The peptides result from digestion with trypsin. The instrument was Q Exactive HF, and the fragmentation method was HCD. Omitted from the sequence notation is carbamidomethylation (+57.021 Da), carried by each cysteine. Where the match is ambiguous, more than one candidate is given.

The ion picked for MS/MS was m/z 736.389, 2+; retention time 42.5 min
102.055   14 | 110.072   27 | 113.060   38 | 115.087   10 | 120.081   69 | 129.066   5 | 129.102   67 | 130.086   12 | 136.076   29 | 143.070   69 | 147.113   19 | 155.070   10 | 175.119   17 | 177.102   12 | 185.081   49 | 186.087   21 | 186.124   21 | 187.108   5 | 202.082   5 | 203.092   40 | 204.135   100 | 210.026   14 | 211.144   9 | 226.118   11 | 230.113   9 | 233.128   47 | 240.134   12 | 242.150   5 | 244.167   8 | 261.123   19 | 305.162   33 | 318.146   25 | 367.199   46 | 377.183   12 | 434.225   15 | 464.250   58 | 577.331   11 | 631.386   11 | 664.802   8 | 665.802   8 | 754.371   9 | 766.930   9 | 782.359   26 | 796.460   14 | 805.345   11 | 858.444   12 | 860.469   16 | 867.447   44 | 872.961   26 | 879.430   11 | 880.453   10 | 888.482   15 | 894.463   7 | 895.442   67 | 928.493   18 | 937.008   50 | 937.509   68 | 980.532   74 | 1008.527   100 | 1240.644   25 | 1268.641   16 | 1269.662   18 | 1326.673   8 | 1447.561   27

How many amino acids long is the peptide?
Number of residues: 13.

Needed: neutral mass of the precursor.
First m/z − 1.00728, then × 2: 1470.763 Da.

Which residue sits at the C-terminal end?
Lysine, K.

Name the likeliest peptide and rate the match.
1. AGYGRNYLLPYGK, 99%

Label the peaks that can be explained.
204.135: y2
1008.527: b9
980.532: a9
129.102: y1-H2O
895.442: b8
464.250: y4
367.199: y3
867.447: a8
136.076: imm. Y
782.359: b7
318.146: internal-PYG
1240.644: a11
186.124: y2-H2O
147.113: y1
1268.641: b11
130.086: y1-NH3
577.331: y5
1326.673: y11-NH3
187.108: y2-NH3
129.066: b2

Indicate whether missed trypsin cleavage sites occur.
1, located after R5.

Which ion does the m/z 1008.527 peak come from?
It is b9 at m/z 1008.527: the first 9 residues (AGYGRNYLL), charge 1+.

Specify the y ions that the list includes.
y1, y2, y3, y4 and y5.